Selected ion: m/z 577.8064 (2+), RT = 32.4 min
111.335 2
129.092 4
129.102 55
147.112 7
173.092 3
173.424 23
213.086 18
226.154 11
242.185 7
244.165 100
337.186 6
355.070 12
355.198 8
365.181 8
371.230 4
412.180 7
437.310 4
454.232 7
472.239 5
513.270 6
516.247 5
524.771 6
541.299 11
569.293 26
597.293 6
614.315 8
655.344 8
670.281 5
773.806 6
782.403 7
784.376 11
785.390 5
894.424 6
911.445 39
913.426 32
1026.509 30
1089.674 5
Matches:
#1 KLEENPAEPK (99%)
Mods: none | Formula: C50H83N13O18 | Theoretical neutral mass: 1153.5979 Da | Precursor mass error: +0.3 ppm | Bonds covered: 8 of 9 | Source protein: Stage 0 sporulation protein A homolog (WMQ36_08525, A0ABV1D3N5) | Residues whose order the peaks leave open: P6-A7
Identified fragments:
ion	m/z
y1-H2O	129.102
y1	147.112
y2-H2O	226.154
b2	242.185
y2	244.165
y3-H2O	355.198
b3	371.230
internal ENPA	412.180
y5	541.299
p-NH3^2+	569.293
b5-NH3	597.293
b5	614.315
y6	655.344
b7	782.403
y7	784.376
b8-NH3	894.424
b8	911.445
y8	913.426
y9	1026.509

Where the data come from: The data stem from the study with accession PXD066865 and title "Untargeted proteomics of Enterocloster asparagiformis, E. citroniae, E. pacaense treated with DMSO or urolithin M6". Conditions of this sample: material: cell lysate; treatment: vehicle (DMSO); time: 4 h. The proteins were cleaved with trypsin. The mass spectrometer used for acquisition was Orbitrap Fusion.